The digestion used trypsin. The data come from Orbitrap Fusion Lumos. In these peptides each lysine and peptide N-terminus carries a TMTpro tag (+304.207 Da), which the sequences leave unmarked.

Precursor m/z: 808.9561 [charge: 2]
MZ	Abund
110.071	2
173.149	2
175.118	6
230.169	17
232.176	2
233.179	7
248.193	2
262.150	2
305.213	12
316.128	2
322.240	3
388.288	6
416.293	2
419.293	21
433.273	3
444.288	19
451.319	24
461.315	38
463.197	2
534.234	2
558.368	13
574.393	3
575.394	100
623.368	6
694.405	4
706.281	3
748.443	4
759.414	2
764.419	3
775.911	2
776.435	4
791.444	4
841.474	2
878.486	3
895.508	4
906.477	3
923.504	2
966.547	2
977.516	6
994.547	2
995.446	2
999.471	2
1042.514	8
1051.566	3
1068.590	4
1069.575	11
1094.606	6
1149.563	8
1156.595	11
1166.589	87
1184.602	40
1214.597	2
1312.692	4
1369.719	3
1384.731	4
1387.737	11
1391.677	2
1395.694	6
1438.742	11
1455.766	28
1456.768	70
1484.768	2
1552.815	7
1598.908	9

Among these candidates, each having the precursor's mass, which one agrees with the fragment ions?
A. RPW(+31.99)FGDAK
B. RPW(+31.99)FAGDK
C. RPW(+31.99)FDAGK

RPW(+31.99)FAGDK, listed as B.

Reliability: fairly high
Peak assignments: y1 (451.319); y3 (623.368); y4 (694.405); y5 (841.474); y7 (1156.595); b1 (461.315); b2 (558.368); b3 (776.435); b4 (923.504); b5 (994.547); b6 (1051.566); b7 (1166.589); y6-NH3 (1042.514); b3-NH3 (759.414); b4-NH3 (906.477); b5-NH3 (977.516); b7-NH3 (1149.563); a3 (748.443); a4 (895.508); a5 (966.547); internal PW(+31.99)F (463.197); internal PW(+31.99)FA (534.234); internal PW(+31.99)FAGD (706.281); whole tag (305.213)